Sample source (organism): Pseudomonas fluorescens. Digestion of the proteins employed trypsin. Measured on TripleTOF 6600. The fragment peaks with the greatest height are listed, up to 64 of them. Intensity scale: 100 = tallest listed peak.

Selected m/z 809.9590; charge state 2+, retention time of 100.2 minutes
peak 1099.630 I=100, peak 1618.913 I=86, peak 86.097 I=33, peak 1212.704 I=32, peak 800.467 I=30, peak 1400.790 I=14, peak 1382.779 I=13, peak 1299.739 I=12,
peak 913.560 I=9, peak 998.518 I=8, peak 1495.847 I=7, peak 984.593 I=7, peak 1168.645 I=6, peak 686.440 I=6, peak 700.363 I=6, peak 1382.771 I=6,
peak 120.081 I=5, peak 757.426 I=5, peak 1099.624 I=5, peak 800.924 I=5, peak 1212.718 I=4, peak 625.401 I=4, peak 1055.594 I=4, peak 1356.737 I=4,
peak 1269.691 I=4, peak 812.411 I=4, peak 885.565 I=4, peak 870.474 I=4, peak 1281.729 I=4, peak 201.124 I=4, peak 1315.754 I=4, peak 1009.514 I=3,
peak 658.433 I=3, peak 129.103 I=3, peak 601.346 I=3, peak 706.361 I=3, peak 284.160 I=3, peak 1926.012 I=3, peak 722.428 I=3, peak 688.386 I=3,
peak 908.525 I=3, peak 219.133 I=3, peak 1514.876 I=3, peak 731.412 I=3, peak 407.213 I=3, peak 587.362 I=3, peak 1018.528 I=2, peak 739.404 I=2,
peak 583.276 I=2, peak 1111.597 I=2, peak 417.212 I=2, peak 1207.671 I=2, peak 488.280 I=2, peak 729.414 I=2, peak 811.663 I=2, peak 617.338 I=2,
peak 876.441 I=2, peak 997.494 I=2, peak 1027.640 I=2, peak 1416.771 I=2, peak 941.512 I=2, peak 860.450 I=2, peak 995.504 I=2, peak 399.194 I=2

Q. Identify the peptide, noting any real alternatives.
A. LRGLFVNIADISTLS, near certain

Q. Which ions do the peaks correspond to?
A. 86.097 Imm-L/I, 120.081 Imm-F, 201.124 y2-18, 219.133 y2, 407.213 y4, 587.362 b5, 658.433 a6, 686.440 b6, 706.361 y7, 757.426 b14^2+, 800.467 b7, 885.565 a8, 913.560 b8, 984.593 b9, 1099.624 b10, 1212.704 b11, 1281.729 b12-18, 1299.739 b12, 1382.779 b13-18, 1400.790 b13, 1495.847 b14-18, 1618.913 prec

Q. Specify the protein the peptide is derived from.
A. Glycine--tRNA ligase beta subunit (glyS, C3KE40), residues 670 to 684.